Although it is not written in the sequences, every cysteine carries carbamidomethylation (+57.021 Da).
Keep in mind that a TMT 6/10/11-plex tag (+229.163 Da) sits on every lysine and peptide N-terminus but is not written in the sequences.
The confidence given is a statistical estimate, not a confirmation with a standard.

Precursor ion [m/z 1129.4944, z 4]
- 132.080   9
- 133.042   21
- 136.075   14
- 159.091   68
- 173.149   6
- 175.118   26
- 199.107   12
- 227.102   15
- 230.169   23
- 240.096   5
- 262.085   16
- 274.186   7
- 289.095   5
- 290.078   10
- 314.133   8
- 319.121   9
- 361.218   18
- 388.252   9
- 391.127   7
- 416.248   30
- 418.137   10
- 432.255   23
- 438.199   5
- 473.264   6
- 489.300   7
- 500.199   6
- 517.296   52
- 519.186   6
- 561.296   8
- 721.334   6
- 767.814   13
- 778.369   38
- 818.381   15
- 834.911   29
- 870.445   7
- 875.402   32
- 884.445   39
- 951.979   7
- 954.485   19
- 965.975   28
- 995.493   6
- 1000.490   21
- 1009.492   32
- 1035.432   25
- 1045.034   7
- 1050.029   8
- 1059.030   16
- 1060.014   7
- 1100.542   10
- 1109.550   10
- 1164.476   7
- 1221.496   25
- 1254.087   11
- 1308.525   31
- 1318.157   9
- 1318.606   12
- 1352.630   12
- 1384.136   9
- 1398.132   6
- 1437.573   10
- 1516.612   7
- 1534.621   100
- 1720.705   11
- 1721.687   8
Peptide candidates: {"WTPPQDSGGREDIVYSVTCEQCWPESGECGPCEASVR": "near certain, 99%"}
PTMs: only the fixed ones; Monoisotopic mass: 4513.9511 Da; Precursor mass error: -0.6 ppm; Bond coverage: 26 of 36; Residues the ladder does not order: P3-D6, S7-D12, C19-E20, Q21-C22
Fragment annotation: y14+ = 1534.621 | imm W = 159.091 | b2+ = 517.296 | b14++ = 884.445 | b12++ = 778.369 | b16++ = 1009.492 | y8+ = 875.402 | y12+ = 1308.525 | b1+ = 416.248 | b13++ = 834.911 | b15++ = 965.975 | y1+ = 175.118 | y9+ = 1035.432 | y11+ = 1221.496 | intact tag = 230.169 | y4+ = 432.255 | b16-H2O++ = 1000.490 | imm C(cam) = 133.042 | b6+ = 954.485 | y3+ = 361.218 | int(TC) = 262.085 | b17++ = 1059.030 | y7+ = 818.381 | int(PE) = 227.102 | imm Y = 136.075 | y14++ = 767.814 | int(TP) = 199.107 | y15+ = 1720.705 | b20++ = 1254.087 | int(CEQ) = 418.137 | b18++ = 1109.550 | b18-H2O++ = 1100.542 | int(CE) = 290.078 | y13+ = 1437.573 | a1+ = 388.252 | b17-H2O++ = 1050.029 | y5+ = 561.296 | int(PES) = 314.133 | a2+ = 489.300 | y10+ = 1164.476 | y14-H2O+ = 1516.612 | int(TCE) = 391.127 | y2+ = 274.186 | int(PESGE) = 500.199 | b22++ = 1398.132 | int(TCEQ) = 519.186 | y6+ = 721.334 | int(QC) = 289.095 | int(PPQD) = 438.199

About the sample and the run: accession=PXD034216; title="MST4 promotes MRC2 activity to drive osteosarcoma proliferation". The analysed material came from Homo sapiens. Experimental condition: strain: SaOS-2; material: osteosarcoma cells; tmt mix: MST4 overexpression and empty vector control, three replicates each. The proteins underwent trypsin digestion. The instrument in this experiment was Orbitrap Fusion; ions were fragmented by HCD.